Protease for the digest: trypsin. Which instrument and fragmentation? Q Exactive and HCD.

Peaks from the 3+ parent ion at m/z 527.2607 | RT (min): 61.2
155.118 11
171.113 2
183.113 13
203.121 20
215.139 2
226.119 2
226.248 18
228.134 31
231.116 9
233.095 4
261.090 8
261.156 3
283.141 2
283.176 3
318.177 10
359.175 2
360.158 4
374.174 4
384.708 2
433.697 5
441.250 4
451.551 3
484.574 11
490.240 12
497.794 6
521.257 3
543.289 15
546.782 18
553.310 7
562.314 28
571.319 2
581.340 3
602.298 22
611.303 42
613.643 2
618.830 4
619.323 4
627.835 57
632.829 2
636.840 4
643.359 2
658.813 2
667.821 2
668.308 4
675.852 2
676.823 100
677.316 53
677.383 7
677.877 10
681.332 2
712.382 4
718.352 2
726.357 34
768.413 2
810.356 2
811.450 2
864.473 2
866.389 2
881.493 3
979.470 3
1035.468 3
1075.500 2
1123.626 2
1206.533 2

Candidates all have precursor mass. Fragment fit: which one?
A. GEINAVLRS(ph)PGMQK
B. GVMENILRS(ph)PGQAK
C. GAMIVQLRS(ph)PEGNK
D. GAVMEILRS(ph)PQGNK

(D)
Matched fragment ions of the b and y series: 0 for A, 0 for B, 3 for C and 13 for D.

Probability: 99%
Labelled peaks:
261.156: y(2)
318.177: y(3)
543.289: y(5)
866.389: y(7)
433.697: y(7)^2
979.470: y(8)
490.240: y(8)^2
546.782: y(9)^2
611.303: y(10)^2
676.823: y(11)^2
451.551: y(11)^3
726.357: y(12)^2
484.574: y(12)^3
228.134: b(3)
359.175: b(4)
768.413: y(7)-H3PO4
384.708: y(7)-H3PO4^2
881.493: y(8)-H3PO4
441.250: y(8)-H3PO4^2
497.794: y(9)-H3PO4^2
1123.626: y(10)-H3PO4
562.314: y(10)-H3PO4^2
602.298: y(10)-H2O^2
627.835: y(11)-H3PO4^2
667.821: y(11)-H2O^2
668.308: y(11)-NH3^2
521.257: prec-H2O^3
171.113: internal AV
203.121: internal VM-CO
226.119: internal PQ
231.116: internal VM
233.095: internal ME-CO
261.090: internal ME
283.141: internal PQG
360.158: internal VME
374.174: internal MEI